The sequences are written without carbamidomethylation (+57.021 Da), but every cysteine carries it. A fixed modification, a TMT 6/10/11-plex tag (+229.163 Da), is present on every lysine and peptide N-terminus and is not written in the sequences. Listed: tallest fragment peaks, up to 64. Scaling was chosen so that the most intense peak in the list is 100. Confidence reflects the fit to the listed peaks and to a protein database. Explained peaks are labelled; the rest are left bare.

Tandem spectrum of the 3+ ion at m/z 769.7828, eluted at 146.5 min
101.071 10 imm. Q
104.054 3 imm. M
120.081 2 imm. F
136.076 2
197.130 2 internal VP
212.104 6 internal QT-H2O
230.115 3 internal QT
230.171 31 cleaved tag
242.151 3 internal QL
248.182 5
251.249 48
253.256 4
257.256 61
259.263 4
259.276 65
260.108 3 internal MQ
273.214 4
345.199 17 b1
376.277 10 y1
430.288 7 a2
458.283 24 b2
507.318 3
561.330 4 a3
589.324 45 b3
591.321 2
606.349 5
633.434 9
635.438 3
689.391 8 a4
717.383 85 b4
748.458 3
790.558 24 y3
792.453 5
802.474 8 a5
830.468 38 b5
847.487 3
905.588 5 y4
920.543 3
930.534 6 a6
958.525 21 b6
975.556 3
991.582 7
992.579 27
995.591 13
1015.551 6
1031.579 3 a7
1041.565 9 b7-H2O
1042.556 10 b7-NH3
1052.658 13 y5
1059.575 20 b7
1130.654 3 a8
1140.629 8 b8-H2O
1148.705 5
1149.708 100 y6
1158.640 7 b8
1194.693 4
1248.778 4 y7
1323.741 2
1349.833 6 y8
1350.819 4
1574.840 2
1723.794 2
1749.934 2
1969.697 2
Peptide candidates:
1. DLMQLQTVPFDGKK [near certain, 99%]
PTMs: only the fixed ones
Formula: C96[13C]12H178N21[15N]3O28S
Error: -0.5 ppm
Source protein: Myosin heavy chain 6/7 (MGAL_10B051510, A0A8B6GIC2)
Residues: 20-33
Protein's organism: Mytilus galloprovincialis
Measured neutral mass: 2306.327 Da
Order not fixed by the main ion series: G12-K13

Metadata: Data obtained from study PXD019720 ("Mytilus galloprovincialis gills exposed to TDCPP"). Taxonomy: Mytilus galloprovincialis. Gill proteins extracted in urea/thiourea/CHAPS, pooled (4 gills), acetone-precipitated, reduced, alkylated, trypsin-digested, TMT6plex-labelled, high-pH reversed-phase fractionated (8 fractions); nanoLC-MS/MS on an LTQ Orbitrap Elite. The sample: run type: fraction series; material: gills; mixed conditions: control, solvent control (acetone) and TDCPP 10 µg/L at 7 and 28 days; extract: high pH reversed-phase peptide fraction; fraction: fraction 7. enzyme=trypsin. Run on LTQ Orbitrap Elite.